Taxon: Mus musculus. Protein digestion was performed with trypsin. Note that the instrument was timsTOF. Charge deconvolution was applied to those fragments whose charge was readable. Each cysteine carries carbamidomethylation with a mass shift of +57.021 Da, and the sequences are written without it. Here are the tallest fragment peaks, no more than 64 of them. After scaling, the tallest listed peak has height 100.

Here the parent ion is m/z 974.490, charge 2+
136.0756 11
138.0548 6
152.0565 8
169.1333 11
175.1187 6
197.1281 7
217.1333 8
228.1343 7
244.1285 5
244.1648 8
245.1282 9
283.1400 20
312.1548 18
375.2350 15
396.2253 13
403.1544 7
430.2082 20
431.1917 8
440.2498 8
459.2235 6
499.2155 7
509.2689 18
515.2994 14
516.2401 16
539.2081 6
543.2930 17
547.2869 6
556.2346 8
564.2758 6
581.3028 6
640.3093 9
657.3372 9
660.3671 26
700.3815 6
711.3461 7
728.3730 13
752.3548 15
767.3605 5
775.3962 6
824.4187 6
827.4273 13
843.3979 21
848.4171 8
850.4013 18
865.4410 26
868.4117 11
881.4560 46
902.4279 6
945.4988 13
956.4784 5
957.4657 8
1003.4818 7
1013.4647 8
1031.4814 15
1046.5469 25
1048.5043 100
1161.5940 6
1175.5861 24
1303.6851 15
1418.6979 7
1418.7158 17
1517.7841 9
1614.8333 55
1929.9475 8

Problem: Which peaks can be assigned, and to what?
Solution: 175.1187 (y1 +R); 375.2350 (y3 +LS); 547.2869 (y5 +GD); 660.3671 (y6 +L); 775.3962 (y7 +D); 945.4988 (y9 +GL); 1046.5469 (y10 +T); 1175.5861 (y11 +E); 1303.6851 (y12 +K); 1418.7158 (y13 +D); 1517.7841 (y14 +V); 1614.8333 (y15 +P); 881.4560 (y16^2 +F); 431.1917 (b4); 902.4279 (b8); 1003.4818 (b9 +T); 245.1282 (y2-17); 312.1548 (int. PVD); 440.2498 (int. PVDK); 459.2235 (int. DFPV)

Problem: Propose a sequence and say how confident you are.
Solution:
1. ADFPVDKETGLDLGDLSR (99%)

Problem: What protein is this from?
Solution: Protein disulfide-isomerase A2 (Pdia2, D3Z6P0), residues 235 to 252.

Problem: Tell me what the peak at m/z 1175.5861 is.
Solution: You are looking at y11 at m/z 1175.5861, which corresponds to the last 11 residues (ETGLDLGDLSR), charge 1+.

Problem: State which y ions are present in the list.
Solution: y1, y3, y5, y6, y7, y9, y10, y11, y12, y13, y14, y15 and y16.